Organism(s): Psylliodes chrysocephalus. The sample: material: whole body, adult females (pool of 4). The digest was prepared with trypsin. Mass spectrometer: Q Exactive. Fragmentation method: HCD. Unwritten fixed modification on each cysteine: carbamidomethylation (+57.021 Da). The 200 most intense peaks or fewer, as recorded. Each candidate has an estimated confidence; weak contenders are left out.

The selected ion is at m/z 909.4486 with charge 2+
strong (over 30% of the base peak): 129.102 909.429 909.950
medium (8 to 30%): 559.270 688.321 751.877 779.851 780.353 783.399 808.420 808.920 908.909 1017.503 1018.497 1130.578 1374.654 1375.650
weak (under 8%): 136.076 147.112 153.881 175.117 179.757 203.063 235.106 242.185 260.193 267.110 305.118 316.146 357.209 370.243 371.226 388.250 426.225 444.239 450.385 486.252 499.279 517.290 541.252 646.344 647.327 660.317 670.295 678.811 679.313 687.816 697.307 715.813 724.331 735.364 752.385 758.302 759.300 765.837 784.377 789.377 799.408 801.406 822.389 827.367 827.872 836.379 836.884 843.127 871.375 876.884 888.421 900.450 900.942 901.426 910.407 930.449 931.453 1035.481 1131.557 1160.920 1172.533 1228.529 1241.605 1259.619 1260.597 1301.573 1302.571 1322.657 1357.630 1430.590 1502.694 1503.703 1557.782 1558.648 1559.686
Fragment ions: 129.102 (y(1)-H2O+), 147.112 (y(1)+), 203.063 (b(2)+), 235.106 (int. SF), 242.185 (y(2)-H2O+), 260.193 (y(2)+), 316.146 (b(3)+), 357.209 (int. DLK), 370.243 (y(3)-H2O+), 371.226 (y(3)-NH3+), 388.250 (y(3)+), 426.225 (b(4)-H2O+), 444.239 (b(4)+), 486.252 (int. LKDE), 499.279 (y(4)-H2O+), 517.290 (y(4)+), 541.252 (b(5)-H2O+), 559.270 (b(5)+), 646.344 (y(5)+), 660.317 (a(6)+), 670.295 (b(6)-H2O+), 678.811 (y(11)-H2O++), 679.313 (y(11)-H2O++ isotope), 687.816 (y(11)++), 688.321 (b(6)+), 715.813 (b(12)++), 751.877 (y(12)++), 752.385 (y(12)++ isotope), 779.851 (b(13)++), 780.353 (b(13)++ isotope), 783.399 (y(6)+), 784.377 (b(7)-NH3+), 799.408 (y(13)-H2O++), 801.406 (b(7)+), 808.420 (y(13)++), 808.920 (y(13)++ isotope), 827.872 (b(14)-NH3++), 836.379 (b(14)++), 836.884 (b(14)++ isotope), 888.421 (b(8)+), 900.450 (p-H2O++), 930.449 (y(7)+), 931.453 (y(7)+ isotope), 1017.503 (y(8)+), 1035.481 (b(9)+), 1130.578 (y(9)+), 1172.533 (b(10)+), 1241.605 (y(10)-H2O+), 1259.619 (y(10)+), 1301.573 (b(11)+), 1302.571 (b(11)+ isotope), 1357.630 (y(11)-NH3+), 1374.654 (y(11)+), 1375.650 (y(11)+ isotope)
Top candidate: SDLKDEISFHEEQIK [99%]
Intensity explained: 55%
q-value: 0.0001
Protein: ATP synthase F1 subunit epsilon (PSYICH_LOCUS4529, A0A9P0CNU1)